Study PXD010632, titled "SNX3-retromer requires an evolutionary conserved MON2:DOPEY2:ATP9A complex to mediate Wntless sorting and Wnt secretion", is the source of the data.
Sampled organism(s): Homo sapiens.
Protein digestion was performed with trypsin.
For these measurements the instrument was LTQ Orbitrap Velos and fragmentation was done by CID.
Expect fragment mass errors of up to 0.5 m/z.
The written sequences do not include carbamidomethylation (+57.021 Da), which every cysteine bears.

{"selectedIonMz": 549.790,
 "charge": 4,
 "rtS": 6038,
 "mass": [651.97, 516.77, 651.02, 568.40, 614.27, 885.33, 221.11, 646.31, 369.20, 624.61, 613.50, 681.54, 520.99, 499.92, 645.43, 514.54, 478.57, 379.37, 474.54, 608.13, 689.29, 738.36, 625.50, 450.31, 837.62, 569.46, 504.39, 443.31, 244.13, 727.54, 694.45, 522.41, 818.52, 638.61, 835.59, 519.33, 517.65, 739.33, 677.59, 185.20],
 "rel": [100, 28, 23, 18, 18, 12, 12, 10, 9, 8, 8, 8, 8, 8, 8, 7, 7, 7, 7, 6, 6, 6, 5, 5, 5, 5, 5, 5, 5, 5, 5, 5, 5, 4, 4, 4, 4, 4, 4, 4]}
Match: DQLR[Label:13C(6)15N(4)]PSQLLHLFCQQHR[Label:13C(6)15N(4)] (firm)
Modifications: a heavy SILAC label on R4 and a heavy SILAC label on R17; Chemical formula: C82[13C]12H150N24[15N]8O26S; Calculated mass: 2195.1285 Da; Bond coverage: 11 of 16; Protein match: Dysferlin (DYSF, O75923); Location: 1694-1710
Assigned peaks: 185.20 y1; 244.13 b2; 443.31 y6 2+; 450.31 y3; 499.92 y7 2+; 568.40 y8 2+; 614.27 y14 3+; 624.61 y9 2+; 651.97 y15 3+; 681.54 y10 2+; 689.29 b6-H2O; 738.36 y5; 818.52 b7-NH3; 835.59 b7; 837.62 y13 2+; 885.33 y6